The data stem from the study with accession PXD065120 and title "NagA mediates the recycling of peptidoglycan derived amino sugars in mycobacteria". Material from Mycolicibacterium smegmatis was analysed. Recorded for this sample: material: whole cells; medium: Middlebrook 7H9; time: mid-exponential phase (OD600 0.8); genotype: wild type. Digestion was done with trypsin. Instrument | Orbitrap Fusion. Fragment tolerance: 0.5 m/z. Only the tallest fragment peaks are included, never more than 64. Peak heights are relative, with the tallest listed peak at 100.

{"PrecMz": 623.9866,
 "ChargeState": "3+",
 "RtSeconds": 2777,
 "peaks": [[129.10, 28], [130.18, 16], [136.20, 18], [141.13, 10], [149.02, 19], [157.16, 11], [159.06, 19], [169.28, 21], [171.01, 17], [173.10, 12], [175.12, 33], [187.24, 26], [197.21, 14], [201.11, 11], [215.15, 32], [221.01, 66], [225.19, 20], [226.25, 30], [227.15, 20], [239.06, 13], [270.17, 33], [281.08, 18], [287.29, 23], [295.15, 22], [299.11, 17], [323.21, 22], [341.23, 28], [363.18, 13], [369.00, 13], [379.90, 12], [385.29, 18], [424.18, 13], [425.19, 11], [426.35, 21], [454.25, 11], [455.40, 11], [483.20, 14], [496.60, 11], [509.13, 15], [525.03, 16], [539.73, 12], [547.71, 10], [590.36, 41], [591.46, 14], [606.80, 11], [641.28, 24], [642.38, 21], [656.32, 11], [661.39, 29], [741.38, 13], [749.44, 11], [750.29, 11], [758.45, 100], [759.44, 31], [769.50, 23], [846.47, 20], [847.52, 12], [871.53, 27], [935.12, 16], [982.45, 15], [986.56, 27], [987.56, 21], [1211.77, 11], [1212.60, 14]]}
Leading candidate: QWQTDPKDLPASNITR [very strong]
Calculated mass: 1868.9381 Da | Cleavages seen: 7 of 15 | Protein match: UDP-galactopyranose mutase (glf, I7GAR6) | Protein positions: 174-189 | Taxon: Mycolicibacterium smegmatis | Measured neutral mass: 1868.938 Da
Peaks accounted for: {"175.12": "y_1", "590.36": "y_5", "661.39": "y_6", "758.45": "y_7", "379.90": "y_7^2", "871.53": "y_8", "986.56": "y_9", "1211.77": "y_11", "157.16": "y_1-H2O", "641.28": "b_5-H2O or b_11^2", "741.38": "b_13^2 or y_7-NH3", "159.06": "imm W", "591.46": "y_5 isotope", "759.44": "y_7 isotope", "987.56": "y_9 isotope"}